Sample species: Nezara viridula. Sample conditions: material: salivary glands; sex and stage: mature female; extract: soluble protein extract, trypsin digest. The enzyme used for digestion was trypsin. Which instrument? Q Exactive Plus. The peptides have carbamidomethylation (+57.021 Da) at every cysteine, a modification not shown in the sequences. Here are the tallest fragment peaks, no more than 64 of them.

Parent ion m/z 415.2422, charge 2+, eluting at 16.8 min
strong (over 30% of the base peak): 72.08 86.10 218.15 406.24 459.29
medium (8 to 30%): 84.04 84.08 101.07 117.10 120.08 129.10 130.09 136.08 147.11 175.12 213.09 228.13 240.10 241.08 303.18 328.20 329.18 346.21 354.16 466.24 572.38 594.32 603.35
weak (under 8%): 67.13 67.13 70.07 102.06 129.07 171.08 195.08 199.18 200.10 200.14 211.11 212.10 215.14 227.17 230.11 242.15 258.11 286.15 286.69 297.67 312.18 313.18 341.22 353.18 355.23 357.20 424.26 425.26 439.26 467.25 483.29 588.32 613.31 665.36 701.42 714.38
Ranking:
1. QELLQAK: 0.99
Monoisotopic mass: 828.4705 Da
Share of listed intensity explained: 68%
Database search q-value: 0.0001
Protein: Eukaryotic translation initiation factor 3 subunit E (NEZAVI_LOCUS7715, A0A9P0H9C9)
Location: 35-41
Taxon: Nezara viridula
Observed mass: 828.470 Da
Stretches of unproven order: none
Peak annotations:
imm(E-18)	84.04
imm(K-17)	84.08
imm(L/I)	86.10
a1	101.07
imm(E)	102.06
y1-18	129.10
y1-17	130.09
y1	147.11
internal LL-28	199.18
internal QA	200.10
y2-18	200.14
y2	218.15
internal LL	227.17
a2	230.11
b2-18	240.10
b2-17	241.08
internal LQ	242.15
b2	258.11
y5^2+	286.69
internal LQA	313.18
y3-18	328.20
y3-17	329.18
y3	346.21
b3-18	353.18
b3-17	354.16
internal LLQ	355.23
parent-18^2+	406.24
y4	459.29
b4-17	467.25
y5	572.38
b5-18	594.32
b6-18	665.36
y6	701.42